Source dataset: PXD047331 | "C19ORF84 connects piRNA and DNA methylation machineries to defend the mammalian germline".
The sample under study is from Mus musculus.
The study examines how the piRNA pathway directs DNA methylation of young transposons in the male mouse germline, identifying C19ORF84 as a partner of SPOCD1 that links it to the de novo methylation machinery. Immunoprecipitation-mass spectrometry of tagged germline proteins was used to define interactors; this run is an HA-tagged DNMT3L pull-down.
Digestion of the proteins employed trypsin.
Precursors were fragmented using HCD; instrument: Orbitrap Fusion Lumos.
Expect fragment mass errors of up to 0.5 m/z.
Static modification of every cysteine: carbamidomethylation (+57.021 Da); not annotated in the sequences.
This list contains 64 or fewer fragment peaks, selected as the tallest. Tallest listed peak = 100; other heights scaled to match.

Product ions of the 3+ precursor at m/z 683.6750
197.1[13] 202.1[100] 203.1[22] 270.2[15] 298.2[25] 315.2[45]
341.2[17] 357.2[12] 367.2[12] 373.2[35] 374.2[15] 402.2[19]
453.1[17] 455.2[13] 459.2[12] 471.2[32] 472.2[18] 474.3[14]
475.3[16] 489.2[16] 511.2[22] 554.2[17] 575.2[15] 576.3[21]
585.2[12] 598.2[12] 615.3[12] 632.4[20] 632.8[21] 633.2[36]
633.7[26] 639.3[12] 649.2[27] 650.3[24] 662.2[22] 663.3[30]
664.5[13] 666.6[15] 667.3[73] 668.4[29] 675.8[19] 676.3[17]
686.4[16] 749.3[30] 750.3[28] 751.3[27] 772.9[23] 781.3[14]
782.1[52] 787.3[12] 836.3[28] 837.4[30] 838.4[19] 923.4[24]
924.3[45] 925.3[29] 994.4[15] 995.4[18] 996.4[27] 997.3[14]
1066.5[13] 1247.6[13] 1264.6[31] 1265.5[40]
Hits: {"SNISSPVTPTAASSSSTTPTR": "confident"}
Modifications: none; Matched intensity: 37%; Backbone bonds with an ion: 13 of 20; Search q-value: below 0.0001; Precursor neutral mass: 2048.003 Da; Stretches of unproven order: S1-N2, P6-T8, P9-A11, P19-R21
Interpreted peaks:
b2+	202.1
b7-H2O+	667.3
b3+	315.2
y19++	924.3
y3+	373.2
b5-H2O+	471.2
y7+	749.3
b7-H2O+ isotope	668.4
y8+	836.3
y9+	923.4
y6+	662.2
y13++	632.8
b4+	402.2
b5+	489.2
y10+	994.4
y5+	575.2
y4+	474.3